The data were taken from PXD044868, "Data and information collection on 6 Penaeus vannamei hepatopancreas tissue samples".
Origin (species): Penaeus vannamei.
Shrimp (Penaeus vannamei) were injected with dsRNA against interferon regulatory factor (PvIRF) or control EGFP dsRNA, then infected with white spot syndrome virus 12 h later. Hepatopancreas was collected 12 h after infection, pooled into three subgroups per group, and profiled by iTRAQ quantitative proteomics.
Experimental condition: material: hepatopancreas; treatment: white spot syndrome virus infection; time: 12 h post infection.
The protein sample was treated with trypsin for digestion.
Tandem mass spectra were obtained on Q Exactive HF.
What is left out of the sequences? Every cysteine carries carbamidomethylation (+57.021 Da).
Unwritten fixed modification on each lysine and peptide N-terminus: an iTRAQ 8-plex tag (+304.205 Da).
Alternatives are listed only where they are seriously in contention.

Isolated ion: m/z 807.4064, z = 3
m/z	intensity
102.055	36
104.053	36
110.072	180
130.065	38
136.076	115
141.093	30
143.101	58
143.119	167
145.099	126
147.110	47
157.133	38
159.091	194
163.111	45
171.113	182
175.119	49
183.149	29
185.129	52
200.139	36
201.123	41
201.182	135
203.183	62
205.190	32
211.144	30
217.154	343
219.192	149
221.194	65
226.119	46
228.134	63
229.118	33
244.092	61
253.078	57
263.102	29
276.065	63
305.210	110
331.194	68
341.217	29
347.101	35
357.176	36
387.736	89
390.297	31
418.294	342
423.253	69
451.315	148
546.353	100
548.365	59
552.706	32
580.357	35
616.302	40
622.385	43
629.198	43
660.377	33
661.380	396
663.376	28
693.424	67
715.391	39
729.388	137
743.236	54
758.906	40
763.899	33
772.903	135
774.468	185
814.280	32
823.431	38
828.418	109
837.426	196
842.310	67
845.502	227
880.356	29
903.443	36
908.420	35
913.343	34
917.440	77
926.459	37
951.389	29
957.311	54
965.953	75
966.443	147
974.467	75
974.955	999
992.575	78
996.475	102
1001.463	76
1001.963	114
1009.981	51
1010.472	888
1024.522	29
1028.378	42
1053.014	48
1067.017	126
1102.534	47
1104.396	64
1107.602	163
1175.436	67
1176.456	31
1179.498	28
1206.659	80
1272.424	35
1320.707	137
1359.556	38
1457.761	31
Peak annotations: 102.055 -> imm E | 110.072 -> imm H | 143.119 -> internal-AV-CO | 157.133 -> internal-LA-CO | 171.113 -> internal-AV | 185.129 -> internal-LA | 201.123 -> internal-DL-CO | 217.154 -> y2 | 229.118 -> internal-DL | 244.092 -> internal-QD | 263.102 -> internal-FD | 276.065 -> internal-CD | 305.210 -> tag ion | 347.101 -> internal-CDA | 357.176 -> internal-QDL | 390.297 -> a1 | 418.294 -> b1 | 546.353 -> b2 | 661.380 -> b3 | 729.388 -> b10++ | 763.899 -> b11-H2O++ | 772.903 -> b11++ | 774.468 -> b4 | 828.418 -> b12-H2O++ | 837.426 -> b12++ | 845.502 -> b5 | 917.440 -> b13++ | 965.953 -> b14-H2O++ | 966.443 -> b14-NH3++ | 974.955 -> b14++ | 992.575 -> b6 | 1001.463 -> b15-H2O++ | 1001.963 -> y18++ | 1010.472 -> b15++ | 1067.017 -> b16++ | 1102.534 -> b17++ | 1107.602 -> b7 | 1206.659 -> b8 | 1320.707 -> b9 | 1457.761 -> b10
Candidate: IQDLAFDVNHSECDALAVV - firm
Modifications: only the fixed ones
Molecular formula: C98[13C]7H166N27[15N]O35S
Calculated mass: 2419.1996 Da
Precursor error: -0.9 ppm
Explained intensity: 65%
Bonds covered: 17 of 18
Measured neutral mass: 2419.197 Da
Termini: one end was not made by the enzyme
Order not shown by the fragments: none